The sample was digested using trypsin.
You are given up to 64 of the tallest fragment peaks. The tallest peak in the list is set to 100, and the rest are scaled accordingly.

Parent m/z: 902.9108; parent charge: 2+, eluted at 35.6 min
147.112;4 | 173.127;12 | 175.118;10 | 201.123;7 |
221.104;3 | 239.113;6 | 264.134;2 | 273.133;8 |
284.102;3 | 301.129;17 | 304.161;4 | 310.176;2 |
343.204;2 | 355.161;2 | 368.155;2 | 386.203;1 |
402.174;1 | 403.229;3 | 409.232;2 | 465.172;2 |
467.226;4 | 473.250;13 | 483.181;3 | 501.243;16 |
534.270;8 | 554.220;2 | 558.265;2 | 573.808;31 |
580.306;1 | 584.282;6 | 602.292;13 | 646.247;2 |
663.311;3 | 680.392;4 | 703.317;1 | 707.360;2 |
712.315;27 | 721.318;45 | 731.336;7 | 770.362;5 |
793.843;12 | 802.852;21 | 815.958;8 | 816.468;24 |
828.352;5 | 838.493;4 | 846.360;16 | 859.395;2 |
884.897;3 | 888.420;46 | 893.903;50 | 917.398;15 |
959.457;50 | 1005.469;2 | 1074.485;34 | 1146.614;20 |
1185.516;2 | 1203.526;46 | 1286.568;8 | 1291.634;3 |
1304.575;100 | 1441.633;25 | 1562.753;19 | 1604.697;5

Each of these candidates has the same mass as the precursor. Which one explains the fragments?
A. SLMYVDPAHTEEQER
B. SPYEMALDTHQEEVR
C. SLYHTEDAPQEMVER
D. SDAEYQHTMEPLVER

Answer C: SLYHTEDAPQEMVER. Totals of matched b and y ions: 7 for A, 3 for B, 21 for C and 4 for D.

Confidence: 99%
Ions assigned: a2 = 173.127; y1 = 175.118; b2 = 201.123; internal HT-H2O = 221.104; internal HT = 239.113; internal YH-CO = 273.133; internal YH = 301.129; y2 = 304.161; internal PQE = 355.161; internal HTE = 368.155; y3-NH3 = 386.203; internal YHT = 402.174; y3 = 403.229; a4 = 473.250; internal HTED = 483.181; b4 = 501.243; y4 = 534.270; b5-H2O = 584.282; b5 = 602.292; y5 = 663.311; y12-H2O++ = 712.315; y12++ = 721.318; b6 = 731.336; y13-H2O++ = 793.843; y13++ = 802.852; b7-H2O = 828.352; b7 = 846.360; y14++ = 859.395; y7 = 888.420; p-H2O++ = 893.903; b8 = 917.398; y8 = 959.457; y9 = 1074.485; y10-H2O = 1185.516; y10 = 1203.526; y11-H2O = 1286.568; y11 = 1304.575; y12 = 1441.633; y13 = 1604.697